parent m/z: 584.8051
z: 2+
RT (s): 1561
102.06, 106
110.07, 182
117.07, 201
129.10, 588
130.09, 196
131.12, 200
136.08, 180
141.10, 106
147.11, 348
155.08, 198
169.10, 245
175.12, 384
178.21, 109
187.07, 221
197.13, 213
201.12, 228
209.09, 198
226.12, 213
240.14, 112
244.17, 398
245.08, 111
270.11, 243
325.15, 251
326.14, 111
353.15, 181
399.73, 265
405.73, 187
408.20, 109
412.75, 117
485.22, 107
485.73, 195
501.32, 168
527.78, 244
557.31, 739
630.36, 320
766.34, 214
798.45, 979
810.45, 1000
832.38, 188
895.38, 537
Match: EPGSPAEAAALR, 0.90
Mods: none | Bonds covered: 4 of 11 | Cleavage: one end was not made by the enzyme | Residues the ladder does not order: E1-S4, P5-A6, A8-L11
Fragment ions: a_1 at 102.06 | y_1 at 175.12 | b_2-18 at 209.09 | b_4-18 at 353.15 | y_8(2+) at 399.73 | y_5 at 501.32 | y_6 at 630.36 | y_8 at 798.45

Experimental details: Conditions of this sample: run type: standard; material: synthetic tryptic peptide pool. The peptide ions were fragmented by HCD; the mass spectrometer was Orbitrap Fusion ETD. No biological sample was used; the peptides were synthesised.